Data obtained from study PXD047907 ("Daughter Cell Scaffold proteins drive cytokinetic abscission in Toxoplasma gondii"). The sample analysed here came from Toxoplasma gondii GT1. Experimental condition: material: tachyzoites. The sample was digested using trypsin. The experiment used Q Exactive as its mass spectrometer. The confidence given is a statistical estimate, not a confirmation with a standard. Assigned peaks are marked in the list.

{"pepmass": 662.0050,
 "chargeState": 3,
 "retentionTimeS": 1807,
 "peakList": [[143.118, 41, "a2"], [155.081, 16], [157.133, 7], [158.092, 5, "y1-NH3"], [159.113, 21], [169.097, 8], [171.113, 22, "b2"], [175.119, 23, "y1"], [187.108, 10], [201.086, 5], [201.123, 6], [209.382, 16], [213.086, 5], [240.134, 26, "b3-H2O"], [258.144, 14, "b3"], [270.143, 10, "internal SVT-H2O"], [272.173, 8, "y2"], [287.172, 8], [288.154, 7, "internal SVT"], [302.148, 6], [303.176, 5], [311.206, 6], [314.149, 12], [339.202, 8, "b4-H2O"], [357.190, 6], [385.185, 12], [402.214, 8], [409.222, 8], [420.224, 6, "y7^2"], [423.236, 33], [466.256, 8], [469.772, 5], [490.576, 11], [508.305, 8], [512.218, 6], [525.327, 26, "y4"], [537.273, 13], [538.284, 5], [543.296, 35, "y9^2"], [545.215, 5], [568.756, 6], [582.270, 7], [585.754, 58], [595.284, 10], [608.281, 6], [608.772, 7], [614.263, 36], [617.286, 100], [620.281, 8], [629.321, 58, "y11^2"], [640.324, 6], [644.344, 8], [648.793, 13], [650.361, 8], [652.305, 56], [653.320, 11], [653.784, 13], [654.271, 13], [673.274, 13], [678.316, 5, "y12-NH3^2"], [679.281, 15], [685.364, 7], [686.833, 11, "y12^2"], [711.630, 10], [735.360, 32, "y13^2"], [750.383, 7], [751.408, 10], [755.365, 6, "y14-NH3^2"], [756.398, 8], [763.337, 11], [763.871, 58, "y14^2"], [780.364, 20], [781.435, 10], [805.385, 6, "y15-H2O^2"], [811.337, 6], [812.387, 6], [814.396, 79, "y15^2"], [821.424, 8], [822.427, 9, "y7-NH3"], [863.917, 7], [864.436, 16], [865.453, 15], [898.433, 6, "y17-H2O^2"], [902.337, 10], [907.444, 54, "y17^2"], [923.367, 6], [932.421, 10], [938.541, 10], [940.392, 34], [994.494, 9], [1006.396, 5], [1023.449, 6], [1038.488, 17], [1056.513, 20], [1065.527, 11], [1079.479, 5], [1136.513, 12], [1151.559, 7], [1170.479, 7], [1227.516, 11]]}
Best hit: AVSVTGPN[Deamidated]GDFVQGEPRPR
Assignment confidence: almost certain
Modified residues: deamidation on N8; Calculated mass: 1982.9810 Da; From protein: Cold-shock DNA-binding domain-containing protein (TGGT1_320600, S7VSL4); Position in protein: 147-165; Measured neutral mass: 1982.993 Da; Residues the ladder does not order: A1-V2, G9-D10, F11-V12, Q13-E15, P16-R17